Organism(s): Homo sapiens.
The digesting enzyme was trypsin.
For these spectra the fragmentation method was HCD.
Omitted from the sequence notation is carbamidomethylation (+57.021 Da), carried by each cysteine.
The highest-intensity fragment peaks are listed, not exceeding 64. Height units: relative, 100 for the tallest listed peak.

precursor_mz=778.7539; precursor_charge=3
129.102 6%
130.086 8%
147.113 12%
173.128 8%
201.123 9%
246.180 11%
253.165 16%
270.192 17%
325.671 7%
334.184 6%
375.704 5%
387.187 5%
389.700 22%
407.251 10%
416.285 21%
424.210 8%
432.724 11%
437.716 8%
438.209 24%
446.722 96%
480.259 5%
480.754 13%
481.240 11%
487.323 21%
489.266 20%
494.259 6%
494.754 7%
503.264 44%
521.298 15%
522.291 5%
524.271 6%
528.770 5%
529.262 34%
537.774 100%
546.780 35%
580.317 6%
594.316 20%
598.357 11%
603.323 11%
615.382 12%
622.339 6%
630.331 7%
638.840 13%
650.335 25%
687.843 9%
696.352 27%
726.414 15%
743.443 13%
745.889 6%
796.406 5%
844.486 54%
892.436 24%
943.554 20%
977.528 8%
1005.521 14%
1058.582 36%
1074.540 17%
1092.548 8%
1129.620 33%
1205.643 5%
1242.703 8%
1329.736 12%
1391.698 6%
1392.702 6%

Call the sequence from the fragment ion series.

The neutral mass calculated from the precursor m/z 778.7539 and charge 3+ is 2333.240 Da.

y fragments, read from the C-terminus, starting with one water and one proton (19.018):
y1 147.113: +128.095 = K
y2 246.180: +99.067 = V
y4 416.285: +170.105 = a gap that may be A + V, or G + L/I (this step gives no order)
y5 487.323: +71.038 = A
y6 615.382: +128.059 = Q
y7 743.443: +128.061 = Q
y8 844.486: +101.043 = T
y9 943.554: +99.068 = V
y10 1058.582: +115.028 = D
y11 1129.620: +71.038 = A
y12 1242.703: +113.083 = L/I
y13 1329.736: +87.033 = S
Whole peptide (MH+) minus the last y ion: 1004.51 = an unresolved gap

Series: b; read from: N-terminus; start: a proton (1.007):
b2 270.192: +269.185 = a gap that may be L/I + R (this step gives no order)
b3 407.251: +137.059 = H
b4 521.298: +114.047 = N
b5 650.335: +129.037 = E
b7 892.436: +242.101 = a gap that may be N + Q (this step gives no order)
b8 1005.521: +113.085 = L/I
b9 1092.548: +87.027 = S
b10 1205.643: +113.095 = L/I
b12 1391.698: +186.055 = a gap that may be A + D, or E + G (this step gives no order)

Together the steps give (269.185 Da)HNE(242.101 Da)LSLADVTQQA(170.105 Da)VK, with each open stretch written as its mass. Read L as L or I.

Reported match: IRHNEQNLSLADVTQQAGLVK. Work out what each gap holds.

269.185 = IR (calculated 269.185)
242.101 = QN (calculated 242.102)
170.105 = GL (calculated 170.106)
Total: 2333.245 Da calculated, 2333.240 Da from the precursor.

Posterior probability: 0.99
Annotation:
537.774	b9-H2O^2+
446.722	b7^2+
844.486	y8
503.264	b8^2+
1058.582	y10
546.780	b9^2+
1129.620	y11
696.352	b12^2+
650.335	b5
438.209	b7-NH3^2+
892.436	b7
389.700	b6^2+
487.323	y5
416.285	y4
594.316	b10-H2O^2+
943.554	y9
270.192	b2
1074.540	b9-H2O
253.165	b2-NH3
726.414	y7-NH3
521.298	b4
1005.521	b8
638.840	b11^2+
743.443	y7
615.382	y6
1329.736	y13
147.113	y1
246.180	y2
598.357	y6-NH3
603.323	b10^2+
407.251	b3
687.843	b12-NH3^2+
201.123	internal LS
437.716	b7-H2O^2+
977.528	a8
1242.703	y12
1092.548	b9
130.086	y1-NH3
173.128	internal LS-CO
630.331	b11-NH3^2+
325.671	b5^2+
494.754	b8-NH3^2+
1392.702	b12 13C
129.102	y1-H2O
494.259	b8-H2O^2+
745.889	b13^2+
1391.698	b12
622.339	a5
1205.643	b10
796.406	b14^2+
387.187	internal SLAD